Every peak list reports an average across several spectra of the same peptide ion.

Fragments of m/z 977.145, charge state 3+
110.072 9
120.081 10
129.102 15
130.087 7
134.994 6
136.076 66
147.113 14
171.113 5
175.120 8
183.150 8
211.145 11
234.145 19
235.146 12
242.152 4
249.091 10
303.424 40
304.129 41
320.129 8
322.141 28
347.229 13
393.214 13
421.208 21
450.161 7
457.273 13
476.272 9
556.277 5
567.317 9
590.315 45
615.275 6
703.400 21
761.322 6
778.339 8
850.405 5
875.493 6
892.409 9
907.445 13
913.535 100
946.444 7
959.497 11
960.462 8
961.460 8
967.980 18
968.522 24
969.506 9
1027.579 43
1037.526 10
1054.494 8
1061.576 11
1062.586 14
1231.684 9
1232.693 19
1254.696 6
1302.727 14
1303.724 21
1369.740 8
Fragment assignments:
mz,ion
129.102,y1-H2O
130.087,y1-NH3
136.076,Imm-Y
147.113,y1
183.150,int(PL-CO)
211.145,int(PL)
234.145,y2
304.129,b3-H2O
322.141,b3
347.229,y3
393.214,a4
421.208,b4
450.161,int(YGND)
457.273,y8++
476.272,y4
567.317,int(PLINE)
590.315,y5
703.400,y6
913.535,y8
1027.579,y9
1054.494,b10
1254.696,y11
1369.740,y12
Peptide matches:
  ASYVYGNDALAYGSQDNLNPLINEISK (99%)
Mods: none

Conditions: The sample is from Escherichia coli. Fragmentation technique: HCD.